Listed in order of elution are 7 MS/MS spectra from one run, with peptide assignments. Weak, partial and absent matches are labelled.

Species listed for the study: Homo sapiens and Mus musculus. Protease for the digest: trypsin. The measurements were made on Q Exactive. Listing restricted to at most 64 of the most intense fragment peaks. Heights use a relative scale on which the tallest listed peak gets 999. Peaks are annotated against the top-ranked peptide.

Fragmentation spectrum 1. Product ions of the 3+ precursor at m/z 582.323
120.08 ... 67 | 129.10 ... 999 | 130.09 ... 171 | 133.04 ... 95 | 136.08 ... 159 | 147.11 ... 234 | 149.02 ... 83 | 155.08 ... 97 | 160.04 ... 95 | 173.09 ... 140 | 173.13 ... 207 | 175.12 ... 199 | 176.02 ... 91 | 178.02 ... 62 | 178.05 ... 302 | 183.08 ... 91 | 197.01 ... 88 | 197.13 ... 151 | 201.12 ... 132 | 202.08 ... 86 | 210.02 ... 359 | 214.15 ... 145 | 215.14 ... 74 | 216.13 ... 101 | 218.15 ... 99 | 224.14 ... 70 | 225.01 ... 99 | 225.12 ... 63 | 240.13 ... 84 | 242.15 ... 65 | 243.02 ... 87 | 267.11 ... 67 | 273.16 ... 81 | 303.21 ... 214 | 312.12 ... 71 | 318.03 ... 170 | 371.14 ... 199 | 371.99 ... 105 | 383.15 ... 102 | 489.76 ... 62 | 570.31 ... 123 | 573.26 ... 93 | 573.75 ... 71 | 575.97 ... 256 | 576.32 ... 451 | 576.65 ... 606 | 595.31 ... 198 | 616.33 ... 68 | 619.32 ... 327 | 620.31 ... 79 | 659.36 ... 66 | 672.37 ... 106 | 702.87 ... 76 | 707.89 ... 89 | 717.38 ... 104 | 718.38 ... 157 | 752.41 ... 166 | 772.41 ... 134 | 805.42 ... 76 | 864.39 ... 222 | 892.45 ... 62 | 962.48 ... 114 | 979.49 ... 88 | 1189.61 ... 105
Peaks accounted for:
175.12	y1
303.21	y2
619.32	y5
718.38	y6
805.42	y7
892.45	y8
979.49	y9
1189.61	y11
595.31	y11^2
659.36	y12^2
702.87	y13^2
752.41	y14^2
242.15	b2
224.14	b2-18
225.12	b2-17
214.15	a2
576.32	precursor-18^3
576.65	precursor-17^3
Peptide: QLVSKPLSSSVSNN(deam)KR [0.75] / QLVSKPLSSSVSN(deam)NKR [0.20]
Same sequence; the site is what is uncertain.
Protein: YTH domain-containing protein 1 (YTHDC1, Q96MU7)
Protein's organism: Homo sapiens

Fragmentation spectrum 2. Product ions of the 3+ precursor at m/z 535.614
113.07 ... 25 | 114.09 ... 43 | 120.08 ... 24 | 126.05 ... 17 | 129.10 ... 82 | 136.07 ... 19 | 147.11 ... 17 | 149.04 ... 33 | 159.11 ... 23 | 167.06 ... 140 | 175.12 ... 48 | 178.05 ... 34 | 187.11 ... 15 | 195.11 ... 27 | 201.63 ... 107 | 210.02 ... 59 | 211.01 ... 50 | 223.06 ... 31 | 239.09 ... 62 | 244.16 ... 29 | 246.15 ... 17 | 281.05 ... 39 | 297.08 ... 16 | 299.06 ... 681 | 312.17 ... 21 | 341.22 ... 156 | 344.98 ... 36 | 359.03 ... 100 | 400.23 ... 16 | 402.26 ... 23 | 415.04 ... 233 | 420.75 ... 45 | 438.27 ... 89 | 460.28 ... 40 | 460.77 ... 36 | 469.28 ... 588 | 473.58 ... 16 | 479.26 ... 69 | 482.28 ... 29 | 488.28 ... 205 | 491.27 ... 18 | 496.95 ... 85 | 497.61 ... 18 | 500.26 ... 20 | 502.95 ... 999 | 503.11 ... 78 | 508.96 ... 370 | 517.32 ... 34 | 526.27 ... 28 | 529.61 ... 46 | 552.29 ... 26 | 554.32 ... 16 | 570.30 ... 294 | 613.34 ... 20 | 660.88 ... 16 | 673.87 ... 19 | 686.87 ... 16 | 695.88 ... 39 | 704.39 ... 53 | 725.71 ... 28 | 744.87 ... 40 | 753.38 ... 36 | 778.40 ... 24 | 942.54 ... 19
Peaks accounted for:
175.12	y1
246.15	y2
402.26	y3
201.63	y3^2
420.75	y7^2
469.28	y8^2
753.38	y13^2
187.11	b2
400.23	b4
500.26	y4-17
613.34	y5-17
460.28	y8-18^2
460.77	y8-17^2
554.32	y10-98^2
660.88	y12-98^2
704.39	y13-98^2
744.87	y13-17^2
570.30	b6-98
159.11	a2
502.95	precursor-98^3
529.61	precursor-18^3
195.11	internal PP
Peptide: VSGRTS(ph)PPLLDRAR [0.90] / VSGRT(ph)SPPLLDRAR [0.10]
Same sequence; the site is what is uncertain.
Modified residues: phosphorylation on S6
Protein: Serine/arginine repetitive matrix protein 2 (SRRM2, Q9UQ35)
Protein's organism: Homo sapiens

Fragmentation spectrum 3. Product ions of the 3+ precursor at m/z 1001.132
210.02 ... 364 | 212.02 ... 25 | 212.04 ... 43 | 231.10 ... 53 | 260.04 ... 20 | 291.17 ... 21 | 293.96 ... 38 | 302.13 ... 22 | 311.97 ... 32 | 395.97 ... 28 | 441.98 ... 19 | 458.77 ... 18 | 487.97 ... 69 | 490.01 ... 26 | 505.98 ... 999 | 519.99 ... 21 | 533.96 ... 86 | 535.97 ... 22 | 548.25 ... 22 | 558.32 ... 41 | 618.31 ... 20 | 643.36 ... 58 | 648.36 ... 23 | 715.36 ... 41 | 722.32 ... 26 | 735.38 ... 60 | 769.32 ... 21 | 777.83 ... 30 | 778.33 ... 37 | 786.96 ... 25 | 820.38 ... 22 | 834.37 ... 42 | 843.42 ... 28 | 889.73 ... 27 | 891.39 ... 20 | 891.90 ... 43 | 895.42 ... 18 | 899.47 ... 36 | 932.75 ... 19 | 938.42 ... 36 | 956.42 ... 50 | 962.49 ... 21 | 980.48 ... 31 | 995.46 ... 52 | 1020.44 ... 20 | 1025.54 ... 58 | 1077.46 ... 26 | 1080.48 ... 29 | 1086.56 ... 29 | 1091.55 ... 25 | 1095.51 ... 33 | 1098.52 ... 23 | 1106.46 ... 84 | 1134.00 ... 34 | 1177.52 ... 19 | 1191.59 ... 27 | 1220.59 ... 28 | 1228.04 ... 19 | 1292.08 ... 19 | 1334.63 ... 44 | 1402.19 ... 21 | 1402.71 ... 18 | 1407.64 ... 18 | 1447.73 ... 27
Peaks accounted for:
648.36	y6
735.38	y7
1091.55	y10
1220.59	y11
1334.63	y12
1447.73	y13
231.10	b2
715.36	b6
843.42	b7
980.48	b8
1095.51	b9
548.25	b9^2
777.83	b13^2
834.37	b14^2
891.39	b15^2
1020.44	b17^2
1077.46	b18^2
1134.00	b19^2
1177.52	b20^2
1228.04	b21^2
1292.08	b22^2
769.32	b13-17^2
995.46	precursor-17^3
302.13	internal TEA
778.33	b13^2 iso1
Peptide: TEENKIQHN(deam)GNC(cam)QLNEENLSTKTEAV [0.98]
Modified residues: deamidation on N9 and carbamidomethylation on C12
Protein: Splicing regulatory glutamine/lysine-rich protein 1 (SREK1, Q8WXA9)
Protein's organism: Homo sapiens

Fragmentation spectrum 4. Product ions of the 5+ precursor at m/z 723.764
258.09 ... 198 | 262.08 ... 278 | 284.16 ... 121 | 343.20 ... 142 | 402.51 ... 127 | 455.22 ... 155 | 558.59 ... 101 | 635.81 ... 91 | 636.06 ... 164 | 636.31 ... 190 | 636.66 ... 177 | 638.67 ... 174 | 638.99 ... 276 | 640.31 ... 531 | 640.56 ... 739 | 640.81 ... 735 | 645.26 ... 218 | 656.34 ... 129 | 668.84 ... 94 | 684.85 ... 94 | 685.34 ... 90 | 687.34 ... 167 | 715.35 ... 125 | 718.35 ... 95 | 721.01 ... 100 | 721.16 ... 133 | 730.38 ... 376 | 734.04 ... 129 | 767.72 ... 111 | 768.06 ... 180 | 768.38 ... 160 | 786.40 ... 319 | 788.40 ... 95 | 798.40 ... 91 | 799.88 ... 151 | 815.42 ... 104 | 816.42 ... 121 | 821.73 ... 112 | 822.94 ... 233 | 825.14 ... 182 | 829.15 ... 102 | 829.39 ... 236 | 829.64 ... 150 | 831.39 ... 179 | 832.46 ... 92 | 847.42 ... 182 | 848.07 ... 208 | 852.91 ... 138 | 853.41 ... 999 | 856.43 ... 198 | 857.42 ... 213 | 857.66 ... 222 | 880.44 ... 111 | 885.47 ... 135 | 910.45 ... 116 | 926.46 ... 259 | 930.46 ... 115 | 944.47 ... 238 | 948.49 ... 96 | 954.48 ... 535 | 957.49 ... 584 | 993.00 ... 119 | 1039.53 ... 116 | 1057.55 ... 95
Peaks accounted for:
885.47	y8
730.38	y14^2
822.94	y16^2
880.44	y17^2
957.49	y19^2
638.67	y19^3
993.00	y20^2
734.04	y22^3
767.72	y23^3
853.41	y25^3
343.20	b4
687.34	b8
786.40	b9
944.47	b11
1057.55	b12
1039.53	b33^3
948.49	y19-18^2
768.38	b9-18
926.46	b11-18
455.22	internal PGN(deam)GK
645.26	internal PC(cam)TTNA
Peptide: GALTGGTEVSALPC(cam)TTNAPGN(deam)GKPVGSPHVVTSHQSK [0.85] / other [0.15]
Modified residues: carbamidomethylation on C14 and deamidation on N21
Protein: Ensconsin (MAP7, Q14244)
Protein's organism: Homo sapiens

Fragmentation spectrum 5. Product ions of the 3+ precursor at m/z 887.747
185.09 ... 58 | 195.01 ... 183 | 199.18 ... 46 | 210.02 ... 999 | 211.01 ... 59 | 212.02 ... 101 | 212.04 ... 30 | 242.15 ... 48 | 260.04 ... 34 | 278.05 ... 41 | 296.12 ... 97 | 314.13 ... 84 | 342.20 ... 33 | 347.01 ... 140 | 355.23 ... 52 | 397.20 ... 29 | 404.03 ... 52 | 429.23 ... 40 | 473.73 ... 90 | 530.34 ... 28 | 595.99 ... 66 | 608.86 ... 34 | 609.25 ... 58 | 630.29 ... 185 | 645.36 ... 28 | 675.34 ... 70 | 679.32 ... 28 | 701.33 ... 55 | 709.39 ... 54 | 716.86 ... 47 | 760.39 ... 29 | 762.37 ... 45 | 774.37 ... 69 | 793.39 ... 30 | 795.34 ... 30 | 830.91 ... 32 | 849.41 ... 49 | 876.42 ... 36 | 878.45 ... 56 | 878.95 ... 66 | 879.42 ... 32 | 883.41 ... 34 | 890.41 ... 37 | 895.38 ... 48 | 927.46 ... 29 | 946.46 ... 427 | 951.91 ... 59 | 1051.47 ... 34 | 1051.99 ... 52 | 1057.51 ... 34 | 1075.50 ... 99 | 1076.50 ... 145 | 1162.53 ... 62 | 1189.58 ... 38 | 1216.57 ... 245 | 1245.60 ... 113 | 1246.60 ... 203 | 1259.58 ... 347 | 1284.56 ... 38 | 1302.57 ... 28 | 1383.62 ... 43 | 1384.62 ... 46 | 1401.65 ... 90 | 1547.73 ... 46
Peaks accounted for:
675.34	y6
762.37	y7
849.41	y8
946.46	y9
473.73	y9^2
1075.50	y10
1162.53	y11
1259.58	y12
630.29	y12^2
883.41	b7
1302.57	b11
1401.65	b12
701.33	b12^2
1057.51	y10-18
1284.56	b11-18
1383.62	b12-18
1384.62	b12-17
296.12	internal PSE-18
314.13	internal PSE
1076.50	y10 iso1
Peptide: YKYLAEDSNMSVPSEPSSPQSSTR with an M+1 precursor [0.90]
Modified residues: none
Protein: Serine/threonine-protein kinase PRP4 homolog (PRP4K, Q13523)
Protein's organism: Homo sapiens

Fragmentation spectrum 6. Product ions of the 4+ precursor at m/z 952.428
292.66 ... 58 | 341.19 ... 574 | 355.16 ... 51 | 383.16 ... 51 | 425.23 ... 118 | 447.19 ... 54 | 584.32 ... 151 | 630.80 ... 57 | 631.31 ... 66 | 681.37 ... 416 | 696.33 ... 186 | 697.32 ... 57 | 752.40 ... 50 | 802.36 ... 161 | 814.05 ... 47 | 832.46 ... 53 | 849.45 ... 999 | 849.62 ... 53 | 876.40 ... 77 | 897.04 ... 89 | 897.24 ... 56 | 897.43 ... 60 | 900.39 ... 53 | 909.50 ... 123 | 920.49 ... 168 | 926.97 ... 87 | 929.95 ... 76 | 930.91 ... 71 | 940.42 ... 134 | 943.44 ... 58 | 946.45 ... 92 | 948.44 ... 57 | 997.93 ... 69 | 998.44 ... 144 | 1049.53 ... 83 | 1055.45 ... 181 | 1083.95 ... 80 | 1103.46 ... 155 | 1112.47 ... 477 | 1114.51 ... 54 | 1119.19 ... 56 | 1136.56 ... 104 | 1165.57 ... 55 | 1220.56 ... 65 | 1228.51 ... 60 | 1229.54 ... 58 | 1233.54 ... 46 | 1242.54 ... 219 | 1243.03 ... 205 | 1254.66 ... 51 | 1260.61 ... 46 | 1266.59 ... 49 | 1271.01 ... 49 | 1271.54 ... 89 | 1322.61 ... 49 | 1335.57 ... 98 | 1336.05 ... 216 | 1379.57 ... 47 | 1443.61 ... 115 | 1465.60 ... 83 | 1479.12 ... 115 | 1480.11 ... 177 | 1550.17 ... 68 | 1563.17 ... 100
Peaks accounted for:
584.32	y6
292.66	y6^2
681.37	y7
341.19	y7^2
752.40	y8
849.45	y9
425.23	y9^2
920.49	y10
1049.53	y11
1136.56	y12
1322.61	y14
1260.61	b11
630.80	b11^2
696.33	b12^2
802.36	b14^2
940.42	b16^2
997.93	b17^2
1055.45	b18^2
1083.95	b19^2
1112.47	b20^2
1242.54	b22^2
1335.57	b24^2
1443.61	b26^2
1479.12	b27^2
1563.17	b29^2
1103.46	b20-18^2
1233.54	b22-18^2
447.19	internal PYGE
631.31	b11^2 iso1
998.44	b17^2 iso1
Peptide: REAPYGAPRFDMPDFEDDGGPYGESEAPAPPGPGTR with an M+1 precursor [0.90]
Modified residues: none
Protein: Latent-transforming growth factor beta-binding protein 4 (LTBP4, Q8N2S1)
Protein's organism: Homo sapiens

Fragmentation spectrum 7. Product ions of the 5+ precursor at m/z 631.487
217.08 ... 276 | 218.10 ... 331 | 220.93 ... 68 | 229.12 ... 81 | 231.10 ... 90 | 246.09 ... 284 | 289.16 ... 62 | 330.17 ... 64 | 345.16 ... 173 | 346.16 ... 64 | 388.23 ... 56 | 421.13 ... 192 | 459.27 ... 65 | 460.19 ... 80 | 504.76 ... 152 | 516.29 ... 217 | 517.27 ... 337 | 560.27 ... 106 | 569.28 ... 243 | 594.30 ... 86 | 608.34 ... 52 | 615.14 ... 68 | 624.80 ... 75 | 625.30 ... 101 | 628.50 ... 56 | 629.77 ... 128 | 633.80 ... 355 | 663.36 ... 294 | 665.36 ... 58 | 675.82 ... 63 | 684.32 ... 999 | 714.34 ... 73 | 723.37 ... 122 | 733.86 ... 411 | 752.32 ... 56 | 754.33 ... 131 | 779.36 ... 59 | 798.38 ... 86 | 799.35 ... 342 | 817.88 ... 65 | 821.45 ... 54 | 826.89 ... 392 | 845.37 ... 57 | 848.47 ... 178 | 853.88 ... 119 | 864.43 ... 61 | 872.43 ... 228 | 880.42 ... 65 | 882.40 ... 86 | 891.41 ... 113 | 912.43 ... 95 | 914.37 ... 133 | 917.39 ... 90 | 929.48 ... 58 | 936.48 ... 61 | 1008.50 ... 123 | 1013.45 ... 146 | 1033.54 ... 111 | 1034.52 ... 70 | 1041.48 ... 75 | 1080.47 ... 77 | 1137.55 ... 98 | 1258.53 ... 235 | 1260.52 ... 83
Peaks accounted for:
289.16	y2
388.23	y3
459.27	y4
516.29	y5
663.36	y6
848.47	y8
1008.50	y9
504.76	y9^2
1137.55	y10
569.28	y10^2
633.80	y11^2
684.32	y12^2
733.86	y13^2
798.38	y14^2
826.89	y15^2
891.41	y16^2
246.09	b2
345.16	b3
460.19	b4
1258.53	b11
629.77	b11^2
560.27	y10-18^2
624.80	y11-18^2
817.88	y15-18^2
882.40	y16-18^2
218.10	a2
229.12	internal DI
231.10	internal TE
330.17	internal EVT
346.16	internal C(cam)GK
625.30	y11-18^2 iso1
Peptide: NMVDPKDIDDDLEGEVTEEC(cam)GKFGAVNR with an M+1 precursor [0.99]
Modified residues: carbamidomethylation on C20